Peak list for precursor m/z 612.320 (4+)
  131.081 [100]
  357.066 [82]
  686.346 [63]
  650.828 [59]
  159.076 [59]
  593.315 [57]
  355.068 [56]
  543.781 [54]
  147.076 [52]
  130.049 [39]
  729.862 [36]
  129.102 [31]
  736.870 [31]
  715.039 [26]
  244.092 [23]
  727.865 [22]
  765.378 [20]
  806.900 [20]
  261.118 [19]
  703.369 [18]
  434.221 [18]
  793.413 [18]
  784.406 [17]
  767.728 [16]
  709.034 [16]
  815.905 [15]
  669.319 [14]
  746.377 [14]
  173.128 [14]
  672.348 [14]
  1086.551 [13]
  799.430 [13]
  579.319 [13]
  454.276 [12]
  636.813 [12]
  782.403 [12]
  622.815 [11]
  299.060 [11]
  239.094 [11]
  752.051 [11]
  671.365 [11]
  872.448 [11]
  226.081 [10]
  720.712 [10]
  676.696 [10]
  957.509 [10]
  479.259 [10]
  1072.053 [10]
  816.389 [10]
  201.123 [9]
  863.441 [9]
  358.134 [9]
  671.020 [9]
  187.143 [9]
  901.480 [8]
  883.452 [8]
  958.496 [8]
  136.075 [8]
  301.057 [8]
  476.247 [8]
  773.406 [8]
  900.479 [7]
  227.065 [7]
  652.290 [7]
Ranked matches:
* SAPSLRPKDYEVDATLKSLNNQ - highly likely, 90%
Chemical formula: C105H172N30O37 | Calculated monoisotopic mass: 2445.2500 Da | Bonds covered: 9 of 21 | Protein match: Collagen alpha-2(I) chain (COL1A2, P08123) | Location: 1124-1145 | Species: Homo sapiens | Neutral mass: 2445.251 Da | Residues whose order the peaks leave open: S1-A2, P3-E11, K17-N20
Peak labels:
a2 131.08
y6-NH3 686.35
b2 159.08
y1 147.08
y1-NH3 130.05
b13++ 729.86
y2-NH3 244.09
b14++ 765.38
b15-H2O++ 806.90
y2 261.12
y6 703.37
b15++ 815.91
internal SL-CO 173.13
b12++ 672.35
y7-NH3 799.43
internal PSLR 454.28
b11++ 622.82
b16++ 872.45
internal SL 201.12
b16-H2O++ 863.44
y3-NH3 358.13
y8-NH3 isotope 901.48
imm Y 136.08
y8-NH3 900.48

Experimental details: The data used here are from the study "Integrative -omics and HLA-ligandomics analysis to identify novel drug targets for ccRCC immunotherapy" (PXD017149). Organism of origin: Homo sapiens. The peptides under study were measured in the absence of a protease digestion step. How were the spectra acquired? On LTQ Orbitrap, using HCD.